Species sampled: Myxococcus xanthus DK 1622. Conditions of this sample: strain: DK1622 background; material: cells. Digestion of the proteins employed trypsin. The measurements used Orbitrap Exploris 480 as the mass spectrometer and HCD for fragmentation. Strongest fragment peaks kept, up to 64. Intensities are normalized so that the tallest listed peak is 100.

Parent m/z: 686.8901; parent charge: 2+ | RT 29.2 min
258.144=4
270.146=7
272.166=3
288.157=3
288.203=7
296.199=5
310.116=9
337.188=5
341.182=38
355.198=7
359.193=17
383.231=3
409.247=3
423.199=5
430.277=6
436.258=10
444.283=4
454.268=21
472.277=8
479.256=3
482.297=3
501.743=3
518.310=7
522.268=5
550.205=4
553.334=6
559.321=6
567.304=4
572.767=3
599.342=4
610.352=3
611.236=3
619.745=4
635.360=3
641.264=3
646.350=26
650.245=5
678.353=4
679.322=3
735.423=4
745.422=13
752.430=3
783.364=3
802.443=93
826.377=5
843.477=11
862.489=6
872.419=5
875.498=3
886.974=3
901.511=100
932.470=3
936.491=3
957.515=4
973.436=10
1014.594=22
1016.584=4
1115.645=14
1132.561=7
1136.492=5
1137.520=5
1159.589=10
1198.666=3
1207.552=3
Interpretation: ASVTIVGVSEALAR
Certainty: high, 99%
Other contenders: none
Modifications: none; Calculated monoisotopic mass: 1371.7722 Da; Precursor error: -4.8 ppm; Matched intensity: 66%; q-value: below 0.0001; From protein: histidine kinase (MXAN_3606, Q1D6C9); Position in protein: 531-544; Protein's organism: Myxococcus xanthus; Precursor neutral mass: 1371.766 Da; Stretches of unproven order: A1-V3, A11-A13
Peak labels:
430.277	y_4
559.321	y_5
646.350	y_6
745.422	y_7
802.443	y_8
901.511	y_9
1014.594	y_10
1115.645	y_11
258.144	b_3
359.193	b_4
472.277	b_5
1198.666	b_13
599.342	y_12-NH3²⁺
341.182	b_4-H2O
454.268	b_5-H2O
553.334	b_6-H2O
610.352	b_7-H2O
444.283	a_5
270.146	internal SVT-H2O
288.157	internal SVT